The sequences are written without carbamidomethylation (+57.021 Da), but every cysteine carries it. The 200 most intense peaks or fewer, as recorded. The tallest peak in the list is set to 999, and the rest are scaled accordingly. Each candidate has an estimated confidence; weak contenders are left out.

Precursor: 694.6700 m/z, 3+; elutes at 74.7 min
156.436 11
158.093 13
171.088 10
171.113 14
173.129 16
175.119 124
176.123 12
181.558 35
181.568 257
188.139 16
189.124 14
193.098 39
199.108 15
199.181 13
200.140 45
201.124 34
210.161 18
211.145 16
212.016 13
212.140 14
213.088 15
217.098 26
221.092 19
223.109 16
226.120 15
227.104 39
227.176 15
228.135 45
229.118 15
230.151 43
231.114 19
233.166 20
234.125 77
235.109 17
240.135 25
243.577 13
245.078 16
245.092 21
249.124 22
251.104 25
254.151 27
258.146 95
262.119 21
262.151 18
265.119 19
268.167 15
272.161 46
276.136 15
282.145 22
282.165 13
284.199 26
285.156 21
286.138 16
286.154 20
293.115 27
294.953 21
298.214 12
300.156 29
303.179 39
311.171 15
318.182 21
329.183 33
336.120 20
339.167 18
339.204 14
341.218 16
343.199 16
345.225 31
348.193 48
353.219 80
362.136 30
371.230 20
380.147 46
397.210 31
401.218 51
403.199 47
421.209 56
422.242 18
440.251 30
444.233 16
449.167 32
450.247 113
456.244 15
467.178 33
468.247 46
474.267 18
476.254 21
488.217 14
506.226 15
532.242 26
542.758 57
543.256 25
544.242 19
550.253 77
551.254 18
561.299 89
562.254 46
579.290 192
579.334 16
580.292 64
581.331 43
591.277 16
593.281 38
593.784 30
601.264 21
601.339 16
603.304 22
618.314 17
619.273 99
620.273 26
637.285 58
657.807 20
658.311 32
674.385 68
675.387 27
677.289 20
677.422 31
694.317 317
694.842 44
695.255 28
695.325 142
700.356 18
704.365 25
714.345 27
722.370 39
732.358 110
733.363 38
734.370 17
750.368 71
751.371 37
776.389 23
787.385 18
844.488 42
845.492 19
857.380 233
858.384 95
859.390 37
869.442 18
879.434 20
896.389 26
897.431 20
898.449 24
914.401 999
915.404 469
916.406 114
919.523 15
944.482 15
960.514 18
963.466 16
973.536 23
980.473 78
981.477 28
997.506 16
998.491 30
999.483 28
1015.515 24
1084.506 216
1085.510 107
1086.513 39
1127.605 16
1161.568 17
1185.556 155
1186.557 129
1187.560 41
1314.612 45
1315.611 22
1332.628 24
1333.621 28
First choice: K(+42.01)SYESIFTK(+42.01)GYDEFQR, 85%
Monoisotopic mass: 2080.9742 Da
Precursor mass error: +6.7 ppm
Share of listed intensity explained: 66%
Measured neutral mass: 2080.988 Da
Residues whose order the peaks leave open: K1-S2, Y11-D12
What each peak is: 158.09 -> y1-NH3, 173.13 -> SI-CO internal, 175.12 -> y1, 176.12 -> y1+i, 193.10 -> GY-CO internal, 200.14 -> K(+42.01)G-CO internal, 201.12 -> SI internal, 221.09 -> GY internal, 223.11 -> SY-CO internal, 228.14 -> K(+42.01)G internal, 230.15 -> a2, 231.11 -> FT-H2O internal, 240.14 -> b2-H2O, 245.08 -> DE internal, 249.12 -> FT internal, 251.10 -> SY internal, 254.15 -> TK(+42.01)-H2O internal, 258.15 -> b2, 265.12 -> YE-CO internal, 272.16 -> TK(+42.01) internal, 276.14 -> FQ internal, 286.15 -> y2-NH3, 293.12 -> YE internal, 303.18 -> y2, 311.17 -> TK(+42.01)G-H2O internal, 329.18 -> TK(+42.01)G internal, 336.12 -> GYD internal, 348.19 -> SIF internal, 362.14 -> SYE-H2O internal, 380.15 -> SYE internal, 403.20 -> b3-H2O, 421.21 -> b3, 450.25 -> y3, 467.18 -> SYES internal, 476.25 -> FTK(+42.01)G internal, 506.23 -> K(+42.01)GYD internal, 532.24 -> b4-H2O, 542.76 -> y8²⁺, 543.26 -> y8²⁺+i, 550.25 -> b4, 551.25 -> b4+i, 579.29 -> y4, 580.29 -> y4+i, 593.28 -> y9²⁺, 593.78 -> y9²⁺+i, 619.27 -> b5-H2O, 620.27 -> b5-H2O+i, 637.29 -> b5, 657.81 -> y10-H2O²⁺, 658.31 -> y10-H2O²⁺+i, 677.29 -> y5-NH3, 722.37 -> a6, 732.36 -> b6-H2O, 733.36 -> b6-H2O+i, 734.37 -> b6-H2O+2i, 750.37 -> b6, 751.37 -> b6+i, 857.38 -> y6, 858.38 -> y6+i, 859.39 -> y6+2i, 869.44 -> a7, 879.43 -> b7-H2O, 896.39 -> y7-H2O, 897.43 -> b7, 914.40 -> y7, 915.40 -> y7+i, 916.41 -> y7+2i, 980.47 -> b8-H2O, 981.48 -> b8-H2O+i, 998.49 -> b8, 1084.51 -> y8, 1085.51 -> y8+i, 1086.51 -> y8+2i, 1185.56 -> y9, 1186.56 -> y9+i, 1187.56 -> y9+2i, 1314.61 -> y10-H2O, 1315.61 -> y10-H2O+i, 1332.63 -> y10, 1333.62 -> y10+i

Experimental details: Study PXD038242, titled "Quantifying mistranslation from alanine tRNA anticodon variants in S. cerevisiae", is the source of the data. Biological source: Saccharomyces cerevisiae. Conditions of this sample: material: cells; medium: medium lacking leucine and uracil. Cleavage enzyme: trypsin. These are HCD spectra acquired on Orbitrap Eclipse.